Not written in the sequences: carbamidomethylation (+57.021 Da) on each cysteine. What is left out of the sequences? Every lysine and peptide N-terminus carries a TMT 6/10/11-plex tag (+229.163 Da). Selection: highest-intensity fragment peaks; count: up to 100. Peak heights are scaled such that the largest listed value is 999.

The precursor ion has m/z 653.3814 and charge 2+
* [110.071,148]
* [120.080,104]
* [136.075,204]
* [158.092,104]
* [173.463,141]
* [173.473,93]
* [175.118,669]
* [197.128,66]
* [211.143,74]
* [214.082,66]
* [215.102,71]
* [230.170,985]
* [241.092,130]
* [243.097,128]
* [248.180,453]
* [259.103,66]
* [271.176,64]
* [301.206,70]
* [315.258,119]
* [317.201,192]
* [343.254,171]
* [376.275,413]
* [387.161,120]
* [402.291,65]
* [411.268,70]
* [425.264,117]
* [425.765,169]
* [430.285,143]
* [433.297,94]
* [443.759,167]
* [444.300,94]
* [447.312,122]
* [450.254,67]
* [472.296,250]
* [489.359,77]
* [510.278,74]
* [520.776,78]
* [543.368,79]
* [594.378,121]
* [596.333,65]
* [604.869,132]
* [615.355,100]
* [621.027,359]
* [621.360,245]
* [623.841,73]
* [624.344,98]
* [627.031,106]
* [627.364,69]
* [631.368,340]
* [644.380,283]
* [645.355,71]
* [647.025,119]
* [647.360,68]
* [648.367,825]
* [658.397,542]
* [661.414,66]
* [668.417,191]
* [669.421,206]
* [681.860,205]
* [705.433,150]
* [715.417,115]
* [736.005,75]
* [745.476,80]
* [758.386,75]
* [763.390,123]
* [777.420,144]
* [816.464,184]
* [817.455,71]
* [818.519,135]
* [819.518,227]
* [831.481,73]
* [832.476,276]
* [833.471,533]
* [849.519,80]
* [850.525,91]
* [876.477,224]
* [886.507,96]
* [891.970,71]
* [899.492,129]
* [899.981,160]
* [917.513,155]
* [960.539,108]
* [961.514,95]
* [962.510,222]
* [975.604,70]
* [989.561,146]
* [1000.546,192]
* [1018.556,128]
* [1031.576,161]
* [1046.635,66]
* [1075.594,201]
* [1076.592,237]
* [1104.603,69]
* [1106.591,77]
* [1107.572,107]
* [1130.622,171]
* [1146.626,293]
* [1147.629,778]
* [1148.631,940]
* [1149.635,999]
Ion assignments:
175.12: y1 +R
648.37: y6
763.39: y7 +D
876.48: y8 +L
989.56: y9 +I
317.20: b1 +S
430.29: b2 +I
543.37: b3 +L
658.40: b4 +D
715.42: b5 +G
816.46: b6 +T
917.51: b7 +T
1018.56: b8 +T
158.09: y1-NH3
271.18: y2-NH3
899.49: b7-H2O
1000.55: b8-H2O
402.29: a2
644.38: p-H2O^2
230.17: intact tag
Top candidate: SILDGTTTIR [near certain]
Mods: only the fixed ones; Formula: C53[13C]4H101N14[15N]O19; Mass error: -1.5 ppm; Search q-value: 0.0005; Source protein: 26S proteasome regulatory subunit RPN2 (CTHT_0018170, G0S2R3); Taxon: Chaetomium thermophilum; Residues whose order the peaks leave open: none

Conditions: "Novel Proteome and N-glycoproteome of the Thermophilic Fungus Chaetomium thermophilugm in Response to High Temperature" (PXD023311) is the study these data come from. Organism of origin: Thermochaetoides thermophila. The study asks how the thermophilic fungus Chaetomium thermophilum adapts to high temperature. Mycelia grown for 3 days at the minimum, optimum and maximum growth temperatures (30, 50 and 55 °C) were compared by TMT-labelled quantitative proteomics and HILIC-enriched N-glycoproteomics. Sample conditions: strain: CGMCC 3.17990; material: mycelium; medium: CCM medium; time: 3 days growth; temperature: 30, 50 and 55 °C mixed in one TMT set; fraction: 11. Digested with trypsin. The spectra come from Q Exactive Plus, and fragmentation was by HCD.